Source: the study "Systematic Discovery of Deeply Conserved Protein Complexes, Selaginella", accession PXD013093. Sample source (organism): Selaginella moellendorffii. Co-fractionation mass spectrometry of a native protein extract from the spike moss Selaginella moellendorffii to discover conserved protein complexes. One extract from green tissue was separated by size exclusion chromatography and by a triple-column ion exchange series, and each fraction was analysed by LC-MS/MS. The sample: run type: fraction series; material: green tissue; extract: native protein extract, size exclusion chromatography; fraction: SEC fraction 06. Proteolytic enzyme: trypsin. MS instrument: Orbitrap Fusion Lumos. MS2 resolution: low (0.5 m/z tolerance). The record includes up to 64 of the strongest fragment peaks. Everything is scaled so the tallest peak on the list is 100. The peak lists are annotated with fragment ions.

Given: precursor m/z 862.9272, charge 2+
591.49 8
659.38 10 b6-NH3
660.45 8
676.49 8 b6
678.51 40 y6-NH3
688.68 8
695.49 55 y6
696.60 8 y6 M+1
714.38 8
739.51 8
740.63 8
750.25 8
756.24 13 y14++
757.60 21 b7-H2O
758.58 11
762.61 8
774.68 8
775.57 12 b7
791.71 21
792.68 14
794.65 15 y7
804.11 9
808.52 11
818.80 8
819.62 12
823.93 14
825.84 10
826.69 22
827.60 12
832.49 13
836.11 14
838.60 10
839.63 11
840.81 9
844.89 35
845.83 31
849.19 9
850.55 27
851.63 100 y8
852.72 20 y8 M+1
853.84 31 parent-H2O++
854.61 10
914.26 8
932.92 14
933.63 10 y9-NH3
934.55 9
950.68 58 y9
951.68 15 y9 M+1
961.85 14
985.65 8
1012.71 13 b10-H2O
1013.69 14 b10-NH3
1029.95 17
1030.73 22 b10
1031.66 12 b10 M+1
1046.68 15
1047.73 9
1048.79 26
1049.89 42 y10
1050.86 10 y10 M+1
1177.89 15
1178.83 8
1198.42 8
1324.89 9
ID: TLTDNMVVGVSQGFEK
ID confidence: fairly confident
Theoretical neutral mass: 1723.8451 Da; Share of listed intensity explained: 49%; Backbone bonds with an ion: 6 of 15; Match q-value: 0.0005; Precursor neutral mass: 1723.840 Da